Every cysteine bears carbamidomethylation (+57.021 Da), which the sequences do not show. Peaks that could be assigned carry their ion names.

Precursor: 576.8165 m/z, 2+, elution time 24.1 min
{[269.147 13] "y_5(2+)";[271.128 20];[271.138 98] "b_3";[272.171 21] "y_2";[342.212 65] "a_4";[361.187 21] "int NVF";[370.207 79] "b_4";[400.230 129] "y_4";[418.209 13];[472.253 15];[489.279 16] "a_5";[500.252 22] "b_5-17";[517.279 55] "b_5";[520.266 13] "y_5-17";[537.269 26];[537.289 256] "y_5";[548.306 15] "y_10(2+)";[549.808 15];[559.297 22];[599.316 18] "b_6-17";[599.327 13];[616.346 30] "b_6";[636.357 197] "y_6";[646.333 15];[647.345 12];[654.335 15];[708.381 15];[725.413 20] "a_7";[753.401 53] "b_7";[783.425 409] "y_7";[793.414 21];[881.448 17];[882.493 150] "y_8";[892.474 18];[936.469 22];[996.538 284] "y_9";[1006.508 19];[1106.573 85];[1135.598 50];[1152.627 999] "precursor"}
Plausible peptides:
* GVNVFVHGAPR: near certain
Molecular formula: C52H81N17O13 | Calculated monoisotopic mass: 1151.6200 Da | Bond coverage: 8 of 10 | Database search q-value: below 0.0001

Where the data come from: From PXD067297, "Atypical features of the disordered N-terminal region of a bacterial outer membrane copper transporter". Sample organism: Caulobacter vibrioides NA1000. Caulobacter vibrioides strains with mutated or truncated PcoB (outer membrane copper transporter) and PcoA were compared by proteomics of periplasmic/outer membrane fractions. The study asks how the PcoB N-terminal domain affects PcoA and PcoB abundance and stability. enzyme=trypsin. Run on timsTOF Pro.